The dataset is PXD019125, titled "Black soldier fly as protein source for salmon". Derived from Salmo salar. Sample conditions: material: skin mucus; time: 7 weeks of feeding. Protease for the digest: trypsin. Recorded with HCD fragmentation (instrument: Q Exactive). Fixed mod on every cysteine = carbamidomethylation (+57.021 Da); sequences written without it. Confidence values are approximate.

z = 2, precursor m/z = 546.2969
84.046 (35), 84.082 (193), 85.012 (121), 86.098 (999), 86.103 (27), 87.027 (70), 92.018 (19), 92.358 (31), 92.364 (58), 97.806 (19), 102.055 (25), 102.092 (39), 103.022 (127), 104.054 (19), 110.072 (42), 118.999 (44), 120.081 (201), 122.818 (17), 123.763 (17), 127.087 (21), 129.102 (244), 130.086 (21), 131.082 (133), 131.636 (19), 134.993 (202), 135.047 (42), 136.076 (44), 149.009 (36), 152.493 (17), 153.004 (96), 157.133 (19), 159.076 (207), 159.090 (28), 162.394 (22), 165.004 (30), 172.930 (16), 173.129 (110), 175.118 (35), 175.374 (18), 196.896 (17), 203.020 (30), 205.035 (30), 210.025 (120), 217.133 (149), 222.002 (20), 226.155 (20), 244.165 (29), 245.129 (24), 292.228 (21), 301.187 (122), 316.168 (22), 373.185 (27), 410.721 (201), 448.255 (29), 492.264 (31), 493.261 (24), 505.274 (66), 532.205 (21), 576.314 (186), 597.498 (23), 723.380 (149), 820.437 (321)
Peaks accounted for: 86.098 Imm-L/I; 820.437 y8; 129.102 y1-H2O; 159.076 b2; 410.721 y8^2; 120.081 Imm-F; 84.082 Imm-K-NH3; 576.314 y6; 217.133 int. PF-CO; 723.380 y7; 131.082 a2; 301.187 y3; 505.274 y5; 448.255 y4; 244.165 y2; 373.185 int. PFAG; 245.129 int. PF; 316.168 int. PFA; 130.086 y1-NH3; 226.155 y2-H2O
Sequence: SALPFAGFGPK 0.99
PTMs: none
Molecular formula: C53H78N12O13
Monoisotopic mass: 1090.5811 Da
Error: -1.7 ppm
Intensity explained: 65%
Species: Salmo salar
Precursor neutral mass: 1090.579 Da
Order taken from the database: S1-A2, P10-K11